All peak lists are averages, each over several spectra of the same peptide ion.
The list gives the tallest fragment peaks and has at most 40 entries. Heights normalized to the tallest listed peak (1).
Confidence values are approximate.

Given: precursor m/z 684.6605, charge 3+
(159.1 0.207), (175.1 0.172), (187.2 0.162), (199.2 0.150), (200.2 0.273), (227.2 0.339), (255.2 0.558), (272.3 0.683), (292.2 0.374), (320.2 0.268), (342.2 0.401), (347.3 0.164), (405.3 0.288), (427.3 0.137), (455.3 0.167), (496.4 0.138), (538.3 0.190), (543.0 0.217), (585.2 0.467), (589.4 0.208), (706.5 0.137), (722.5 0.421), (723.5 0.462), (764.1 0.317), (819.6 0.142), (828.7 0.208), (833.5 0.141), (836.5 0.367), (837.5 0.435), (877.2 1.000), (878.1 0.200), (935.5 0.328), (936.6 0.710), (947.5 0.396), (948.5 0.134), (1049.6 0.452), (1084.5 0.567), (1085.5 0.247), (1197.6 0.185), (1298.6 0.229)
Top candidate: WLPEDITIHNEDLEGDR
Match confidence: near certain
Mods: none | Molecular formula: C89H134N24O32 | Calculated monoisotopic mass: 2050.9596 Da
Interpreted peaks:
* 159.1 = imm(W)
* 175.1 = y1
* 199.2 = b3 2+
* 272.3 = a2
* 347.3 = y3
* 543.0 = y9 2+
* 585.2 = y15 3+
* 589.4 = y5
* 706.5 = y12 2+
* 723.5 = b12-H2O 2+
* 764.1 = y13 2+
* 819.6 = y14-H2O 2+
* 828.7 = y14 2+
* 833.5 = y7
* 837.5 = b7-H2O
* 877.2 = y15 2+
* 947.5 = y8
* 948.5 = y8 isotope
* 1084.5 = y9
* 1085.5 = y9 isotope
* 1197.6 = y10
* 1298.6 = y11

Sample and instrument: Source organism: Zea mays. Fragment ions were generated by HCD. Fragment m/z values are accurate only to about 0.5.